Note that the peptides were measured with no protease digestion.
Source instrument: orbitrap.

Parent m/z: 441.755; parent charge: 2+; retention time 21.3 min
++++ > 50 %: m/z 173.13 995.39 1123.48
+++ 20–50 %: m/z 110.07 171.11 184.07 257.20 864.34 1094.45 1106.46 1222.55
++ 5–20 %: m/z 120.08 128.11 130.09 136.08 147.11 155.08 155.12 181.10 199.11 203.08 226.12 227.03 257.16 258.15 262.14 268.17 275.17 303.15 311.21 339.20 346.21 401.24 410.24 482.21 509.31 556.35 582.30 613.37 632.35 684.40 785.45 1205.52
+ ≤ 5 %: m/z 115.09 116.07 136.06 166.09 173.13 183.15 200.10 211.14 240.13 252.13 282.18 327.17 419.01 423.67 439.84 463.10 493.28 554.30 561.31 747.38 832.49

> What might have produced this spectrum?
- PTAGPLAQK	secure, 99%

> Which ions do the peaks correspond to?
a2 at 171.11; y8 at 785.45; y1 at 147.11; y7 at 684.40; y6 at 613.37; y1-NH3 at 130.09; y3 at 346.21; b2 at 199.11; b2-H2O at 181.10; y5 at 556.35; y2 at 275.17; y2-NH3 at 258.15; y2-H2O at 257.16; b3-H2O at 252.13; b4 at 327.17

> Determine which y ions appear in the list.
y1, y2, y3, y5, y6, y7 and y8.